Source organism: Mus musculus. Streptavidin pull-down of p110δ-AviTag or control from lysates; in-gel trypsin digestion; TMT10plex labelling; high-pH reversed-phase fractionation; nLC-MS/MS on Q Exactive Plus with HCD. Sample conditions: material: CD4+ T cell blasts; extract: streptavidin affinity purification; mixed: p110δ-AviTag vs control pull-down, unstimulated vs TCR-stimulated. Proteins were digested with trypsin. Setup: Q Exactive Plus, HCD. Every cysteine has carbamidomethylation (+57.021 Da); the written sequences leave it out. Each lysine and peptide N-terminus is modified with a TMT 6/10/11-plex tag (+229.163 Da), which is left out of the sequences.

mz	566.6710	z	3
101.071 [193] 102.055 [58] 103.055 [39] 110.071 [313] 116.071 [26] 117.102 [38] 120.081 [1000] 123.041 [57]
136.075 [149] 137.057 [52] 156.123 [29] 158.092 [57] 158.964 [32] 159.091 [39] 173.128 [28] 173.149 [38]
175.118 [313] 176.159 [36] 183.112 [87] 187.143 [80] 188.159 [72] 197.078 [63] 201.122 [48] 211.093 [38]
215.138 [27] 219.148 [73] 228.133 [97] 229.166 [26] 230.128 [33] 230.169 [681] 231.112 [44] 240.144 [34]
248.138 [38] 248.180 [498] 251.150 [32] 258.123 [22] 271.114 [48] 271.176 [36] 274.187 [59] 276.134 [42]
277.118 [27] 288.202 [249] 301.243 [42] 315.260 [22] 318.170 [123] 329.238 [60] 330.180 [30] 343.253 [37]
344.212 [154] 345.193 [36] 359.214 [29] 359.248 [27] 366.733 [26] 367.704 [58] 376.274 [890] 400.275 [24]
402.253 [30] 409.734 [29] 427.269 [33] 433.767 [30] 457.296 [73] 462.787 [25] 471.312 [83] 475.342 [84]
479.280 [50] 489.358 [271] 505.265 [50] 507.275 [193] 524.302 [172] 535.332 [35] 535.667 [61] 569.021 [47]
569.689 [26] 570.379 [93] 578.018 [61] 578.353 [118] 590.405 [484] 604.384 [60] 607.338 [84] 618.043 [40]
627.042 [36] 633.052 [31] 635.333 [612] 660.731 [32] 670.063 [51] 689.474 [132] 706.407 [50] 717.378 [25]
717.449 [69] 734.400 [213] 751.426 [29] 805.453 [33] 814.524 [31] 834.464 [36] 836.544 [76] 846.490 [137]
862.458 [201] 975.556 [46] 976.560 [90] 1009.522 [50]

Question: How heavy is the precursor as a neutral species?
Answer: That works out to 1696.991 Da: (m/z − 1.00728) × 3.

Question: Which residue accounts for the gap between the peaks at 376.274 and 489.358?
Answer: For a gap of 113.084, the match is leucine or isoleucine (L/I), with residue mass 113.084.

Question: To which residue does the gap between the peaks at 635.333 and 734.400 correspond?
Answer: A difference of 99.067 is observed; it matches valine (V), residue mass 99.068.

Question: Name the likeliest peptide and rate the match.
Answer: NYQVQFVTLK
Conf.: almost certain, 99%

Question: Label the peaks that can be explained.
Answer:
  101.071 immonium Q
  120.081 immonium F
  136.075 immonium Y
  173.128 int(VT-28)
  183.112 int(VT-18)
  187.143 int(TL-28)
  201.122 int(VT)
  215.138 int(TL)
  228.133 int(QV)
  230.169 intact tag
  248.138 int(QF-28)
  276.134 int(QF)
  344.212 b1
  359.248 y1-17
  376.274 y1
  479.280 a2
  489.358 y2
  507.275 b2
  590.405 y3
  607.338 a3
  635.333 b3
  689.474 y4
  706.407 a4
  717.378 b4-17
  734.400 b4
  834.464 a5
  836.544 y5
  862.458 b5
  1009.522 b6

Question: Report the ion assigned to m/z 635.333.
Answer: mz=635.333; ion=b3; description=the first 3 residues (NYQ), charge 1+

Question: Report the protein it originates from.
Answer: General transcription factor 3C polypeptide 4 (Gtf3c4, Q8BMQ2), residues 503 to 512.

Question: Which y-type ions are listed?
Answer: y1, y2, y3, y4 and y5.